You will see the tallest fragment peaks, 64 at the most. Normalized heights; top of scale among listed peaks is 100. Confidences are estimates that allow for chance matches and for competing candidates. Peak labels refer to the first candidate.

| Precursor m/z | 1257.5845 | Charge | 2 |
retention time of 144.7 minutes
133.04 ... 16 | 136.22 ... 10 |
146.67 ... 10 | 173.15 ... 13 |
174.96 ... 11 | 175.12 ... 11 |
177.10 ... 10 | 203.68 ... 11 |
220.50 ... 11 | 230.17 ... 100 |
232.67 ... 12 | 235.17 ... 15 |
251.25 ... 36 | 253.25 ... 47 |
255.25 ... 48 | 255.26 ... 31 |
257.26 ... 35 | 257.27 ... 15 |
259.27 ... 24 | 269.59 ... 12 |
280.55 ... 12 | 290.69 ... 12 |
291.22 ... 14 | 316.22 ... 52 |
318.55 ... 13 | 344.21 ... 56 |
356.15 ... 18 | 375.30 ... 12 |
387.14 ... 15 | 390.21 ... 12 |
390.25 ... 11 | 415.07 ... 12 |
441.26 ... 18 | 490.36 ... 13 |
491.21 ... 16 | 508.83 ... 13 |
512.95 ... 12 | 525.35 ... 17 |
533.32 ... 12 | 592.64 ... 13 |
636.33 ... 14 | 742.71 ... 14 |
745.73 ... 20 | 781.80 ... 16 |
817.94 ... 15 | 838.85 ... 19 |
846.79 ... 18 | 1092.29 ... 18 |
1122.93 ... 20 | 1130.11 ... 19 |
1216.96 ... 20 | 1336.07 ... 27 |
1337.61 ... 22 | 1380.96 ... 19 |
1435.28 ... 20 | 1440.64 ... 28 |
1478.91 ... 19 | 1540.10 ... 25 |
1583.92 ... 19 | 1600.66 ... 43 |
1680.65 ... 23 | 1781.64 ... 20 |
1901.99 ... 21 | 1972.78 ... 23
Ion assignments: imm(C(cam)) = 133.04, y1+ = 175.12, tag ion = 230.17, a1+ = 316.22, b1+ = 344.21, y3+ = 390.21, b2+ = 441.26, y12+ = 1440.64, y13+ = 1600.66
Candidates:
  (tmt)-NPLSC(cam)LC(cam)PEEYIGTTC(cam)NTR | strong
Matched intensity: 25%; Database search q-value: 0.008; Species: Mytilus galloprovincialis; Residues the ladder does not order: L3-L6, P8-C16, N17-T18

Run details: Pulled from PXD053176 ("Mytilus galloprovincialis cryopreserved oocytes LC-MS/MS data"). Material from Mytilus galloprovincialis was analysed. Conditions of this sample: material: oocytes; multiplexed conditions: seawater control, DMSO 1.5 M, ethylene glycol 1.5 M, each cryoprotectant with flash freezing or monitored slow freezing; fraction: 4. Protein cleavage by trypsin. Mass spectrometer: LTQ Orbitrap Elite.